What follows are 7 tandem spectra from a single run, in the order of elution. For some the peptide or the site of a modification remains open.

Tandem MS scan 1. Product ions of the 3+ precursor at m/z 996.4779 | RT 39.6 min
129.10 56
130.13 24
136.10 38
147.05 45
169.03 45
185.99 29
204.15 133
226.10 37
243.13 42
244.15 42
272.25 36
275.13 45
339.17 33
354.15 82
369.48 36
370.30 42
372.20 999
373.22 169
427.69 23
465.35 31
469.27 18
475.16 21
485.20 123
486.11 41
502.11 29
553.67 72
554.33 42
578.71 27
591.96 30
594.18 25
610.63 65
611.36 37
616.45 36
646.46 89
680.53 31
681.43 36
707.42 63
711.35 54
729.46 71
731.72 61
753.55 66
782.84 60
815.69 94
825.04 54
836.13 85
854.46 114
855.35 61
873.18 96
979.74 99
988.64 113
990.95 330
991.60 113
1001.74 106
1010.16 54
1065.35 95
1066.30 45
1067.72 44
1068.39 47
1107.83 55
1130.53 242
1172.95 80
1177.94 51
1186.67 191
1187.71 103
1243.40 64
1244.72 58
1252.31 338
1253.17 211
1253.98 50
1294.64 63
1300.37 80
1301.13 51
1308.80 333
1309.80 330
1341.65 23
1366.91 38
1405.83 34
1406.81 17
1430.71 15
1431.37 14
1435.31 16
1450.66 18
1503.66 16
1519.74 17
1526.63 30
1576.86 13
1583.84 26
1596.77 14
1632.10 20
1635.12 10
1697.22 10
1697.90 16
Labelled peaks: 147.05 [y1 +K], 204.15 [y2 +G], 275.13 [y3 +A], 372.20 [y4 +P], 485.20 [y5 +I], 616.45 [y6 +M], 729.46 [y7 +I], 1186.67 [y11], 136.10 [b3 2+ +GRG], 707.42 [b8], 854.46 [b9 +F], 427.69 [b9 2+], 991.60 [b10 +H], 646.46 [b13 2+ +DNA], 1519.74 [b16 +NGG], 815.69 [b17 2+ +Q[Ammonia-loss]], 873.18 [b18 2+ +N], 1001.74 [b21 2+ +GTV], 1065.35 [b22 2+ +Q], 1252.31 [b25 2+ +EIM], 1308.80 [b26 2+ +I], 129.10 [y1-H2O], 1300.37 [b26-NH3 2+], 354.15 [b8 2+ or y4-H2O], 373.22 [y4 isotope], 486.11 [y5 isotope], 855.35 [b9 isotope], 1187.71 [y11 isotope]
Sequence: GRGGPPGQFHDNANGGQ[Ammonia-loss]NGTVQEIMIPAGK - low, 40% / GRGGPPGQFHDNANGGQN[Ammonia-loss]GTVQEIMIPAGK - very low, 20% / GRGGPPGQFHDNANGGQNGTVQ[Ammonia-loss]EIMIPAGK - very low, 10%
The fragments leave the site open.

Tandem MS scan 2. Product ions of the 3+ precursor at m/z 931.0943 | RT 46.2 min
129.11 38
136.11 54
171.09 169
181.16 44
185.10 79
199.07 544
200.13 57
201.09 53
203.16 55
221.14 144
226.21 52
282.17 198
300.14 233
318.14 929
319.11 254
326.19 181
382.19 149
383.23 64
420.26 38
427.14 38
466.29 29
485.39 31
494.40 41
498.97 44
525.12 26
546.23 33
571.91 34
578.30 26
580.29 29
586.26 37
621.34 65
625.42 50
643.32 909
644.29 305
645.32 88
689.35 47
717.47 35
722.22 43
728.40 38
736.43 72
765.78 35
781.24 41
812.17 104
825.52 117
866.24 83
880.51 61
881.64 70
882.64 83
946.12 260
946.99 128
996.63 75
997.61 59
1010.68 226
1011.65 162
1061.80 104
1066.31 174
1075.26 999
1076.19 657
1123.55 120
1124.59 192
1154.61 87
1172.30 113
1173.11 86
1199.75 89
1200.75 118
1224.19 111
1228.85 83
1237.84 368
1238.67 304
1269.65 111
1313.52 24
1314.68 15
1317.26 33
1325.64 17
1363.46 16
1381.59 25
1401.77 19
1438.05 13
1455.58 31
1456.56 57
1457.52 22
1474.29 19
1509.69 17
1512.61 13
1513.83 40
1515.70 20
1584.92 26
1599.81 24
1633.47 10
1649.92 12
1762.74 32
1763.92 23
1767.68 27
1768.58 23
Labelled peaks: 221.14 [y2 +TT], 318.14 [y3 +P], 546.23 [y5 +PM], 643.32 [y6 +P], 382.19 [b4], 621.34 [b7 +PAA], 722.22 [b8 +T], 996.63 [b11 +NGC], 498.97 [b11 2+], 1154.61 [b13 +TG], 1269.65 [b14 +D], 1455.58 [b16 +AN[+0.9840]], 728.40 [b16 2+], 1512.61 [b17 +G], 1762.74 [b19 +HL], 946.12 [b20 2+ +Q], 1010.68 [b21 2+ +E], 1075.26 [b22 2+ +E], 1123.55 [b23 2+ +P], 1172.30 [b24 2+ +P], 1237.84 [b25 2+ +M], 203.16 [y2-H2O], 300.14 [y3-H2O], 1124.59 [y10-H2O], 825.52 [b18 2+ or b25 3+], 644.29 [y6 isotope], 997.61 [b11 isotope], 1763.92 [b19 isotope]
Sequence: KGPVPAATNGCTGDAN[+0.9840]GHLQEEPPMPTT - medium, 80%

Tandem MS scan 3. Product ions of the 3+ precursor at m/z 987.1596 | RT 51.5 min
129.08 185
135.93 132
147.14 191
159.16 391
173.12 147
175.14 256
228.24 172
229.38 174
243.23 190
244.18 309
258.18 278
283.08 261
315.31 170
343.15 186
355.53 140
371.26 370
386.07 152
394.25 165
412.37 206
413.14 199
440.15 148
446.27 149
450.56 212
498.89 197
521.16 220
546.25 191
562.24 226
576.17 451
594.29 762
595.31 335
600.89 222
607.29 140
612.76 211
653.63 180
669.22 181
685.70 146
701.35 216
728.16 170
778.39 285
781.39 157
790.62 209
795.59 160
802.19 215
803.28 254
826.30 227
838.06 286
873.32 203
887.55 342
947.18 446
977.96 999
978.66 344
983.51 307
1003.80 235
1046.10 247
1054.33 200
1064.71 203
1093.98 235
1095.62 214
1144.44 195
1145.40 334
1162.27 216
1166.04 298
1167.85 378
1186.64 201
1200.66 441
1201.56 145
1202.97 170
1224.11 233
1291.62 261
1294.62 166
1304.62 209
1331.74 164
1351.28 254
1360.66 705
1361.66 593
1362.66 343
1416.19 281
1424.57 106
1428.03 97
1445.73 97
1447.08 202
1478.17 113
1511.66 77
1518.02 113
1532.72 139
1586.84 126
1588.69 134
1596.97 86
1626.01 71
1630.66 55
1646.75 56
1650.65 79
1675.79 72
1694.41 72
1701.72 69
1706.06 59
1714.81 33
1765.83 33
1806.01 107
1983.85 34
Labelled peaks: 175.14 [y1 +R], 1200.66 [y13], 600.89 [y13 2+], 1445.73 [y16 +ASS], 1532.72 [y17 +S], 1806.01 [y20 +AMA], 1166.04 [y25 2+], 1294.62 [y27 2+ +QE], 1351.28 [y28 2+ +I], 1416.19 [y29 2+ +E], 258.18 [b2 +QE], 371.26 [b3 +I], 244.18 [y2-H2O], 1586.84 [y18-NH3], 1064.71 [y23-H2O 2+], 343.15 [a3 or b6 2+], 1201.56 [y13 isotope]
Sequence: QEIQEGQINIAMASASSPASSGGSGKLPSR picked at isotope +1 - medium, 65%

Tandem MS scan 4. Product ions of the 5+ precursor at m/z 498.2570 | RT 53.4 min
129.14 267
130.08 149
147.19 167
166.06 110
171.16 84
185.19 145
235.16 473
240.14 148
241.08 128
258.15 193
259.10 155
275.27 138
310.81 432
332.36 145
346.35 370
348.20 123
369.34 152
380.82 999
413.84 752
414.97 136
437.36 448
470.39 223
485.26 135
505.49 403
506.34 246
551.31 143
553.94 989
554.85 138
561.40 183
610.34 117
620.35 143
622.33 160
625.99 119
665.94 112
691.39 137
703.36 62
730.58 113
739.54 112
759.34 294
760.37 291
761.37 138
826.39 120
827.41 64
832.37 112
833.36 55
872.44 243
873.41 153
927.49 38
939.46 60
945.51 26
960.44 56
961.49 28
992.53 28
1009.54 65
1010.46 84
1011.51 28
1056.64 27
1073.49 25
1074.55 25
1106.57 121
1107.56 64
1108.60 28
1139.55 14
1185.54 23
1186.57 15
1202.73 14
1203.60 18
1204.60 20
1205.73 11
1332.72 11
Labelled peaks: 147.19 [y1 +K], 275.27 [y2 +Q], 551.31 [y4 +FE], 622.33 [y5 +A], 759.34 [y6 +H], 872.44 [y7 +I], 1009.54 [y8 +H], 505.49 [y8 2+], 1106.57 [y9 +P], 553.94 [y9 2+], 610.34 [y10 2+ +L], 739.54 [y12 2+ +EE], 620.35 [b5], 310.81 [b5 2+], 346.35 [b6 2+ +A], 826.39 [b7 +C[+31.9898]], 413.84 [b7 2+], 939.46 [b8 +L], 470.39 [b8 2+], 1010.46 [b9 +A], 1139.55 [b10 +E], 380.82 [b10 3+], 129.14 [y1-H2O], 258.15 [y2-NH3], 665.94 [y11-H2O 2+], 561.40 [b10-H2O 2+], 625.99 [b11-H2O 2+], 691.39 [b6 or b12 2+], 827.41 [b7 isotope], 873.41 [y7 isotope], 1011.51 [b9 isotope], 1107.56 [y9 isotope]
Sequence: HRLVNAC[+31.9898]LAEELPHIHAFEQK - low, 40%

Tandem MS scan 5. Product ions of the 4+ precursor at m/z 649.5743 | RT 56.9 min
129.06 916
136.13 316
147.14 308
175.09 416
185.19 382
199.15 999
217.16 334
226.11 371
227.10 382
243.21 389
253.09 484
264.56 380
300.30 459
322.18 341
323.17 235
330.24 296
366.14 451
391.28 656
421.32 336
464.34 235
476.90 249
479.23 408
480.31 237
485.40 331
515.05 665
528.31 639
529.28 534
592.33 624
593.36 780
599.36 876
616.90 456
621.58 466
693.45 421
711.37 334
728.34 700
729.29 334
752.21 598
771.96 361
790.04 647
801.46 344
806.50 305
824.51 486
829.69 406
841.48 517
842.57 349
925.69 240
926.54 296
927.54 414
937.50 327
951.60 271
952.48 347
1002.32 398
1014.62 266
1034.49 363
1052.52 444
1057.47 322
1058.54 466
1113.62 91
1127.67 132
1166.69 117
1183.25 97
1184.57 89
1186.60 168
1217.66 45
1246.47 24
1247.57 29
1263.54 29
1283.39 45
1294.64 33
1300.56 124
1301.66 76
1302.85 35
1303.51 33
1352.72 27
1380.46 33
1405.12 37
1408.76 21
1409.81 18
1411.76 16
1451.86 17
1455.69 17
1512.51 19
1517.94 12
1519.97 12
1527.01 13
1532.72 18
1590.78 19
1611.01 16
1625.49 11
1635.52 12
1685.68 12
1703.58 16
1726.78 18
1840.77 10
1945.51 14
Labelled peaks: 175.09 [y1 +R], 391.28 [y3 +LC], 528.31 [y4 +H], 599.36 [y5 +A], 300.30 [y5 2+], 728.34 [y6 +E], 841.48 [y7 +L], 421.32 [y7 2+], 1057.47 [y9 +SE], 1186.60 [y10 +E], 1300.56 [y11 +N], 771.96 [y13 2+ +NK], 515.05 [y13 3+], 829.69 [y14 2+ +D], 951.60 [y16 2+ +MI], 1002.32 [y17 2+ +T], 1058.54 [y18 2+ +L], 1184.57 [y20 2+ +DH], 790.04 [y20 3+], 227.10 [b2 +IL], 479.23 [b4 +DH], 592.33 [b5 +L], 693.45 [b6 +T], 824.51 [b7 +M], 937.50 [b8 +I], 1052.52 [b9 +D], 1166.69 [b10 +N], 1294.64 [b11 +K], 1408.76 [b12 +N], 806.50 [b7-H2O], 464.34 [b12-H2O 3+], 199.15 [a2], 476.90 [y12 3+ or y8-H2O 2+], 1034.49 [b18 2+ or b9-H2O], 729.29 [y6 isotope], 842.57 [y7 isotope], 1301.66 [y11 isotope], 1409.81 [b12 isotope]
Sequence: ILDHLTMIDNKNESELEAHLCR picked at isotope +1 - fairly high, 90%

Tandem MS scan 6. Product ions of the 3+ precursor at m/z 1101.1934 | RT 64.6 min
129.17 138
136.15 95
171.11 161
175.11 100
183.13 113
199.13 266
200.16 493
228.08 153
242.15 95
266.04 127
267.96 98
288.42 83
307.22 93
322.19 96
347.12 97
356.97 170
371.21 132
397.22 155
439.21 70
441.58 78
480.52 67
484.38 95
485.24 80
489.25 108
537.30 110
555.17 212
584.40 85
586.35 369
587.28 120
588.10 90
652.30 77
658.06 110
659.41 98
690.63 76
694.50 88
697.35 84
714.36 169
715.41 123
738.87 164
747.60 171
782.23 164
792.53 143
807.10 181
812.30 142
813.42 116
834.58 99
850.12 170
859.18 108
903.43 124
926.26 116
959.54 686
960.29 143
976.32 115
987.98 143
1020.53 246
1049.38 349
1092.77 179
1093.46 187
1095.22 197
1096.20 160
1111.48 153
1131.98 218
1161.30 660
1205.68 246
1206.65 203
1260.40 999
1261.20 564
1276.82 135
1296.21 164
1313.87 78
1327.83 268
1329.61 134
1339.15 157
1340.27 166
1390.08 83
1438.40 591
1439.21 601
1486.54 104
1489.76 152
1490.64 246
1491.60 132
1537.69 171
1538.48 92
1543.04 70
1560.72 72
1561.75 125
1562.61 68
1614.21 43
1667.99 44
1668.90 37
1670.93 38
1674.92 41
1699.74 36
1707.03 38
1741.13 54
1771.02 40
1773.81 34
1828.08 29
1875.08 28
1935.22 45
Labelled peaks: 175.11 [y1 +R], 1205.68 [y11], 697.35 [y13 2+ +ST], 1490.64 [y14 +P], 1561.75 [y15 +A], 850.12 [y16 2+ +H], 1161.30 [y23 2+], 1260.40 [y25 2+ +PT], 1339.15 [y27 2+ +SA], 1390.08 [y28 2+ +T], 1438.40 [y29 2+ +P], 959.54 [y29 3+], 1537.69 [y31 2+ +PT], 228.08 [b2 +NL], 782.23 [b8], 307.22 [b3-H2O], 200.16 [a2], 1095.22 [p-H2O 3+], 136.15 [immonium Y], 1206.65 [y11 isotope], 1491.60 [y14 isotope], 1562.61 [y15 isotope]
Sequence: NLPTPTSAPTPGLAQGVHAPSTCSYMEATASSR picked at isotope +1 - low, 55%

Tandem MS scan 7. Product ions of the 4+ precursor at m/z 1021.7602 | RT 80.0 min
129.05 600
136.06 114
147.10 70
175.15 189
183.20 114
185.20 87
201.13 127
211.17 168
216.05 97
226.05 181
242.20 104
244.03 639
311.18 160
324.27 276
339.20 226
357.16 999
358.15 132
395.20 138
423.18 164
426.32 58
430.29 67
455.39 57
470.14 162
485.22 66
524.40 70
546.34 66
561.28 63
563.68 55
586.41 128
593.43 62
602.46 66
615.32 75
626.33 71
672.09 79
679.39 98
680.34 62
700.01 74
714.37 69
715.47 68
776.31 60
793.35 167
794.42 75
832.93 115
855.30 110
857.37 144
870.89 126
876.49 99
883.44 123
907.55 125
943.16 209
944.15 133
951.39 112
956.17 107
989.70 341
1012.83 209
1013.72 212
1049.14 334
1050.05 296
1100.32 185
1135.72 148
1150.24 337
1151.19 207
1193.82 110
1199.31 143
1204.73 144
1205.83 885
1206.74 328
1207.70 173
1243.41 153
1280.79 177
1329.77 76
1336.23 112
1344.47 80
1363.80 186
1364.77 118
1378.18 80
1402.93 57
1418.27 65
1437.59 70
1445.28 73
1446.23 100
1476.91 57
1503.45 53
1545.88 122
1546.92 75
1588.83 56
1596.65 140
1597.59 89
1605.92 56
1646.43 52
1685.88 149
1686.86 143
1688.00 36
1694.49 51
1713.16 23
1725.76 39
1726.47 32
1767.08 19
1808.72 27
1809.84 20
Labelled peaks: 175.15 [y1 +R], 883.44 [y7], 563.68 [y9 2+ +QD], 943.16 [y16 2+], 1049.14 [y18 2+ +PD], 1150.24 [y20 2+ +TT], 1344.47 [y23 2+ +QFL], 1445.28 [y25 2+ +SD], 1545.88 [y27 2+ +SN], 1596.65 [y28 2+ +T], 244.03 [b2 +EN], 357.16 [b3 +I], 470.14 [b4 +I], 793.35 [b7 +PLL], 1100.32 [b20 2+], 423.18 [y3-NH3], 1437.59 [y12-H2O], 226.05 [b2-H2O], 339.20 [b3-H2O], 776.31 [b7-NH3], 216.05 [a2], 358.15 [b3 isotope], 794.42 [b7 isotope]
Sequence: ENIIPLLVTSNSDQFLTTPDGDEKDITQDNSELKHR picked at isotope +1 - fairly high, 90% / ENIIPLLVTSN[Deamidated]SDQFLTTPDGDEKDITQDNSELKHR - very low, 5%
The extra dalton could be deamidation or an isotope peak.
Monoisotopic mass: 4082.0080 Da
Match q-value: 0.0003

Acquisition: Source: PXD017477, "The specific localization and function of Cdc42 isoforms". Material from Homo sapiens was analysed. Sample details: strain: HEK; material: cell lysate; extract: GFP-Trap immunoprecipitation, on-bead trypsin/LysC digest; time: 2 days after transfection. The proteins underwent trypsin digestion. Instrument: Orbitrap Fusion (fragmentation by HCD). Expect fragment mass errors of up to 0.5 m/z.